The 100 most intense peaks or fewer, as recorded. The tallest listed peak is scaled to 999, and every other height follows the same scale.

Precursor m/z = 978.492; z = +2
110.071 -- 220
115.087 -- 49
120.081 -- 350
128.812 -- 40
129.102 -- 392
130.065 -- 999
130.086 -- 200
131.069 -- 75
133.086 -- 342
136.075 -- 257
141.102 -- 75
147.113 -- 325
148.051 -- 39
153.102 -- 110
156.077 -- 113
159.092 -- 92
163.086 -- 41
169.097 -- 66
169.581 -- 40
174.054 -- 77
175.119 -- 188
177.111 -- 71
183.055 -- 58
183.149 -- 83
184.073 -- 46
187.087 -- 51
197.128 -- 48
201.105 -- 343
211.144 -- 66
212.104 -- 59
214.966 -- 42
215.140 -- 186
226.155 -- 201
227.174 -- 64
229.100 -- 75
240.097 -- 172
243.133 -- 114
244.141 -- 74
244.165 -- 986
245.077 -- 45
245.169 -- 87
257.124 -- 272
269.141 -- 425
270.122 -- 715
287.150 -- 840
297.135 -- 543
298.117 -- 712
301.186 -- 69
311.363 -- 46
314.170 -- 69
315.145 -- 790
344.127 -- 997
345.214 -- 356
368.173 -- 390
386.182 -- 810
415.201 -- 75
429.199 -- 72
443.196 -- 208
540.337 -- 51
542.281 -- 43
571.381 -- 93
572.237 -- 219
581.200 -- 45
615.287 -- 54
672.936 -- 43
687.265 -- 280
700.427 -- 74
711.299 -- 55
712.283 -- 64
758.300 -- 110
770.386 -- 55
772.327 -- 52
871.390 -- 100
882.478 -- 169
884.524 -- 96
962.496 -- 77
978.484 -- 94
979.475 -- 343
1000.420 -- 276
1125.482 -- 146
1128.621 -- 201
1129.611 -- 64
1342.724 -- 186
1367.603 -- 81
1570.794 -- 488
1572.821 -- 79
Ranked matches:
  QWAPMDVEDALELLTPK (prob. 99%)
Modified residues: none
Molecular formula: C88H138N20O28S
Matched intensity: 61%
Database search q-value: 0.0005
Precursor neutral mass: 1954.969 Da
Fragment ions: 129.102 y_1-H2O, 130.086 y_1-NH3, 141.102 AP-CO internal, 147.113 y_1, 159.092 immonium W, 169.097 AP internal, 197.128 LT-H2O internal, 201.105 PM-CO internal, 215.140 LT internal, 226.155 y_2-H2O, 227.174 LL internal, 229.100 PM internal, 243.133 LE internal, 244.165 y_2, 245.077 ED internal, 245.169 y_2 iso1, 287.150 a_2, 297.135 b_2-H2O, 298.117 b_2-NH3, 314.170 ALE internal, 315.145 b_2, 344.127 PMD internal, 345.214 y_3, 368.173 b_3-H2O, 386.182 b_3, 429.199 EDAL internal, 443.196 PMDV internal, 571.381 y_5, 572.237 PMDVE internal, 687.265 PMDVED internal, 700.427 y_6, 711.299 b_6-H2O, 712.283 b_6-NH3, 1125.482 b_10-H2O, 1128.621 y_10, 1342.724 y_12, 1367.603 b_12-H2O, 1570.794 y_14

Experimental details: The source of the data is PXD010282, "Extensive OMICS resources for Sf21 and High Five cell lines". Species listed for the study: Spodoptera frugiperda and Trichoplusia ni. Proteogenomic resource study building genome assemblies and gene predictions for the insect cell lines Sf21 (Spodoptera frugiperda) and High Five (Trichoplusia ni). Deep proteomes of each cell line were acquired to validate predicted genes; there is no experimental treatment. Sample details: strain: Sf21; material: cells; extract: tryptic peptides, high pH reversed-phase prefractionated; method: MaxQuant Andromeda peak list, HCD FTMS. The protease used was trypsin. Fragment m/z values are singly charged equivalents where a charge could be assigned, and as recorded otherwise.